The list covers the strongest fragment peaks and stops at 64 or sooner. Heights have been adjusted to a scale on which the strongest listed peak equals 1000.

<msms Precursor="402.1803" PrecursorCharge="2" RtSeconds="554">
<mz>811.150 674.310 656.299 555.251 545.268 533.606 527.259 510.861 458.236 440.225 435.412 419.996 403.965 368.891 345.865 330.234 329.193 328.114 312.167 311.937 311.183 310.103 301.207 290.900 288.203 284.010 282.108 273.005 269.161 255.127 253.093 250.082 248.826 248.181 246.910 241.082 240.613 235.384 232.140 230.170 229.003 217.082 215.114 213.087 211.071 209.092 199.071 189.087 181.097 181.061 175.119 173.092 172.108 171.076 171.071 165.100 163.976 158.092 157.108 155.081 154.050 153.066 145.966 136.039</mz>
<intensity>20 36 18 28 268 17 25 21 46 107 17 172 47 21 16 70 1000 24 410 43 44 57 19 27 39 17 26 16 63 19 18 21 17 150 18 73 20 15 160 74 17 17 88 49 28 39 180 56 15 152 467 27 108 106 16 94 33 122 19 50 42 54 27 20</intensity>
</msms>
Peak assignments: 155.081: internal-PG; 157.108: y1-H2O; 158.092: y1-NH3; 175.119: y1; 189.087: internal-ES-CO; 199.071: internal-ES-H2O; 215.114: y2-NH3; 217.082: internal-ES; 232.140: y2; 241.082: b2-H2O; 311.183: y3-H2O; 312.167: y3-NH3; 328.114: b3-H2O; 329.193: y3; 440.225: y4-H2O; 458.236: y4; 527.259: y5-H2O; 545.268: y5; 656.299: y6-H2O; 674.310: y6
Best hit: (+42.01)-SESEPGR
P(correct): 0.99
PTMs: acetylation on the N-terminus
Monoisotopic mass: 802.3457 Da
Precursor error: +0.4 ppm
Backbone bonds with an ion: 6 of 6
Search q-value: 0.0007
From protein: MICOS complex subunit Mic10 (Micos10, B2RYW8)
Measured neutral mass: 802.346 Da

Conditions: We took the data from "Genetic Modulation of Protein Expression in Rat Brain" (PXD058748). Taxonomy: Rattus norvegicus. The sample: material: whole brain. The sample was digested using trypsin. Spectra from Orbitrap Fusion, fragmentation method HCD.